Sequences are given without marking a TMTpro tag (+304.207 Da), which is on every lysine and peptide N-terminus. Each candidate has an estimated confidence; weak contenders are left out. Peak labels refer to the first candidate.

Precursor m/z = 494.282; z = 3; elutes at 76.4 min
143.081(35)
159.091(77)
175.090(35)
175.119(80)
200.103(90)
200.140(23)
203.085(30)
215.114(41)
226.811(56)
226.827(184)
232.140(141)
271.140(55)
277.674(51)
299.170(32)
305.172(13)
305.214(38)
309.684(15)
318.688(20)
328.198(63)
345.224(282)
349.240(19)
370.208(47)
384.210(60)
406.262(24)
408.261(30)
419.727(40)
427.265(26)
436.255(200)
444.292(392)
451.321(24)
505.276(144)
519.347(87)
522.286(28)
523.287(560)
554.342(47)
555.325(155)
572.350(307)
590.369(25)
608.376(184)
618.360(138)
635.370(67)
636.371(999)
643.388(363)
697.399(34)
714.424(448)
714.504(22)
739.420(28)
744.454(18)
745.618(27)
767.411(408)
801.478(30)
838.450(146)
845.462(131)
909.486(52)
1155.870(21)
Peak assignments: 175.119 [y1]; 232.140 [y2]; 345.224 [y3]; 444.292 [y4]; 572.350 [y5]; 643.388 [y6]; 714.424 [y7]; 845.462 [y8]; 436.255 [b1]; 523.287 [b2]; 636.371 [b3]; 767.411 [b4]; 838.450 [b5]; 909.486 [b6]; 215.114 [y2-NH3]; 328.198 [y3-NH3]; 427.265 [y4-NH3]; 555.325 [y5-NH3]; 697.399 [y7-NH3]; 505.276 [b2-H2O]; 618.360 [b3-H2O]; 408.261 [a1]; 608.376 [a3]; 739.420 [a4]; 143.081 [int AA]; 175.090 [int MA-CO]; 200.103 [int AQ]; 203.085 [int MA]; 271.140 [int AAQ]; 299.170 [int AQV]; 370.208 [int AAQV]; 305.214 [intact tag]
Candidate peptides: {"MSLMAAQVIGR": "very high, 99%"}
Modifications: only the fixed ones | Chemical formula: C57[13C]7H114N16[15N]2O17S2 | Monoisotopic mass: 1479.8226 Da | Matched intensity: 85% | Bonds covered: 10 of 10 | Protein match: Cell shape-determining protein MreC (mreC, Q6MKE1) | Protein's organism: Bdellovibrio bacteriovorus | Order not shown by the fragments: none

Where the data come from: organism=Bdellovibrio bacteriovorus HD100. Sample details: strain: HD100 and K-12 MG1655; material: cell pellet; genotype: wild type; medium: Ca/HEPES buffer. The peptides result from digestion with trypsin. Data acquired on Orbitrap Fusion Lumos.